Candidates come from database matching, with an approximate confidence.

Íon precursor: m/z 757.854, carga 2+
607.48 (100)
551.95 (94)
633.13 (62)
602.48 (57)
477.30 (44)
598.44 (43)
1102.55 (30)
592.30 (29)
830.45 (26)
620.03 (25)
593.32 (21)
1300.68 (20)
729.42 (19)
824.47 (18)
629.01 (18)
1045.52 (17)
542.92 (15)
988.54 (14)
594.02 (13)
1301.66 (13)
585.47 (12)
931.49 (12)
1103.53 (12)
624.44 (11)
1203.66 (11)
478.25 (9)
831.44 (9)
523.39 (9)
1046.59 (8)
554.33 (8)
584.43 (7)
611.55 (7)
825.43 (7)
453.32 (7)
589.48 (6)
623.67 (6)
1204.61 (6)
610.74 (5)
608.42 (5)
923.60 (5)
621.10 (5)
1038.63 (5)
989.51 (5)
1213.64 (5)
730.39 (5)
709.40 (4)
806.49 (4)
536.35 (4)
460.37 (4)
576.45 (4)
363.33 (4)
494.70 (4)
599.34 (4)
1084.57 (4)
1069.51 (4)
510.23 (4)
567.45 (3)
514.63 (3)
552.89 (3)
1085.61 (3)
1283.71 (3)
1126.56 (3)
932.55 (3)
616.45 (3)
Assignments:
y_3 +MGR	363.33
y_4 +N	477.30
y_5 +D	592.30
y_6 +H	729.42
y_7 +T	830.45
y_8 +T	931.49
y_9 +G	988.54
y_10 +G	1045.52
y_10^2	523.39
y_11 +G	1102.55
y_11^2	551.95
y_12 +T	1203.66
y_12^2	602.48
y_13 +P	1300.68
b_7	584.43
b_10 +TTH	923.60
b_11 +D	1038.63
y_4-17	460.37
y_11-18	1084.57
y_11-18^2	542.92
y_4+i	478.25
y_6+i	730.39
y_7+i	831.44
y_8+i	932.55
y_9+i	989.51
y_10+i	1046.59
y_11+i	1103.53
y_12+i	1204.61
y_13+i	1301.66
Top candidate: TLPTGGGTTHDNMGR [0.99]
Mods: none; Theoretical neutral mass: 1513.6943 Da; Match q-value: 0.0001; From protein: YdiY protein (ydiY, Q6MRC5); Position in protein: 144-158; Order not shown by the fragments: T1-L2, M13-R15

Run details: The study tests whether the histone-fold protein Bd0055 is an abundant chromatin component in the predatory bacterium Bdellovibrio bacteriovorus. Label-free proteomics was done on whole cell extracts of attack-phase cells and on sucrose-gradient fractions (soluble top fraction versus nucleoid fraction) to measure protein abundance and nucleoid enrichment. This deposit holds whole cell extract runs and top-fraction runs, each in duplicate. Conditions of this sample: organism: Bdellovibrio bacteriovorus; material: cells; extract: sucrose gradient top fraction (soluble cytosolic proteins); method: LTQ Orbitrap Velos, CID, 120 min stepped gradient. Digested with trypsin. Tandem mass spectra were obtained by CID. MS2 resolution: low (0.5 m/z tolerance).